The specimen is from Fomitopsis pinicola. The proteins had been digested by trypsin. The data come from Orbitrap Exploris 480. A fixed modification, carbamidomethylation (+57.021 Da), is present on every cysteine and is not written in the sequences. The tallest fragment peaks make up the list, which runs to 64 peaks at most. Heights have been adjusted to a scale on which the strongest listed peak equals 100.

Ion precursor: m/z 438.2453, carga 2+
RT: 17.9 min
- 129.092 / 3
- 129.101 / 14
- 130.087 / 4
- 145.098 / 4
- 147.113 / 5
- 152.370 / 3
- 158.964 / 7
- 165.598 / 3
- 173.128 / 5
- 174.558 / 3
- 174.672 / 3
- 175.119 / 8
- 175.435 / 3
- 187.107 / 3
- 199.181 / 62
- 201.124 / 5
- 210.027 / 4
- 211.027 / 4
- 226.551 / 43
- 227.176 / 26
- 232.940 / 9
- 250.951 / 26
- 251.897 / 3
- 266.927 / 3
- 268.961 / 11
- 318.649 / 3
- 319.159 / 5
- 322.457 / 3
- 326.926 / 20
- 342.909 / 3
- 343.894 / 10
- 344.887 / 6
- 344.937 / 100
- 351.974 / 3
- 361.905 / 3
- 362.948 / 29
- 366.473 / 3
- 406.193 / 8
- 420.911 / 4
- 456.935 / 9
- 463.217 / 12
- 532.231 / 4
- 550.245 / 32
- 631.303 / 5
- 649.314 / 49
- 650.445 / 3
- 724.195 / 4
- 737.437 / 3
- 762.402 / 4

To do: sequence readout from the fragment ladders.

The neutral mass of the precursor (m/z 438.2453, 2+) is 874.476 Da.

y ladder, read from the C-terminal end, beginning with water plus a proton (19.018):
y1 147.113: +128.095 = K
y3 319.159: +172.046 = tentatively D + G, order unknown
y4 406.193: +87.034 = S
y5 463.217: +57.024 = G
y6 550.245: +87.028 = S
y7 649.314: +99.069 = V
y8 762.402: +113.088 = L/I
From the last y ion to the whole peptide (MH+): 113.08 = L/I

These steps get as far as LLVSGS(172.046 Da)K, leaving the gaps open. Mass does not tell L from I, so L stands for either.

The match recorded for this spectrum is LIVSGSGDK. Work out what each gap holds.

- GD: calculated 172.048, observed 172.046
Whole peptide: calculated 874.476 Da, measured 874.476.

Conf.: 0.99
Peak labels:
199.18	a2+
649.31	y7+
550.25	y6+
227.18	b2+
129.10	y1-H2O+
463.22	y5+
406.19	y4+
631.30	y7-H2O+
319.16	y3+
147.11	y1+
130.09	y1-NH3+
762.40	y8+
532.23	y6-H2O+